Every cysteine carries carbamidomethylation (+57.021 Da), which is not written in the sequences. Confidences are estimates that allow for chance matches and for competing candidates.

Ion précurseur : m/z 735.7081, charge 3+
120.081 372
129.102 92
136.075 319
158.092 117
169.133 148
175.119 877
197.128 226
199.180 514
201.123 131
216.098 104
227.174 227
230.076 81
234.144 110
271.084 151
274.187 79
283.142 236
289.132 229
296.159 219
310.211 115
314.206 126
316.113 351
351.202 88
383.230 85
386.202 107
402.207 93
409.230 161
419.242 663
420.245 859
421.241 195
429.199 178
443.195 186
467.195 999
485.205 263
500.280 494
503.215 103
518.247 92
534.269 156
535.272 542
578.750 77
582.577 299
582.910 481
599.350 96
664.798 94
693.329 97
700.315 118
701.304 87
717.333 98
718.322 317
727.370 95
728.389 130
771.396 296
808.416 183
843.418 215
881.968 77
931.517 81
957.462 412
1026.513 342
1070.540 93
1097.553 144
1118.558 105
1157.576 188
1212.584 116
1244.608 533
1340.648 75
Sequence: [-17.0265]-QALM[+15.9949]PVILQDAPSAPGHAPHR
Reliability: confident, 99%
Modified residues: cyclisation to pyroglutamate on the N-terminus and oxidation on M4
Calculated mass: 2204.1161 Da
Precursor mass error: -6.2 ppm
Intensity explained: 19%
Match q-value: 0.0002
Taxon: Homo sapiens
Precursor neutral mass: 2204.102 Da
Labelled peaks: 158.09 (y1-NH3+) | 175.12 (y1+) | 296.16 (b3+) | 386.20 (y7++) | 409.23 (y3+) | 443.20 (b4+) | 727.37 (y14++) | 771.40 (y7+) | 881.97 (y17++) | 1026.51 (y10+) | 1097.55 (y11+) | 1212.58 (y12+) | 1340.65 (y13+)

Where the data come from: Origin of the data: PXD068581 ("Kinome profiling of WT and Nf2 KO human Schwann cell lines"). Source species: Homo sapiens. Cell lysates (1 mg protein) enriched on multiplexed kinase inhibitor beads (MIB), eluted, reduced, alkylated, trypsin digested, desalted; nanoLC C18 120-min gradient, Orbitrap data-dependent HCD MS/MS. Conditions of this sample: strain: hTERT ipn02.3 2lambda Schwann cell line; material: cultured Schwann cells; genotype: NF2 knockout; clone: NF2 knockout clone 3; medium: DMEM with 10% fetal bovine serum; extract: multiplexed kinase inhibitor bead (MIB) enrichment. Cleaved with trypsin. Instrument and fragmentation method: Q Exactive HF, HCD.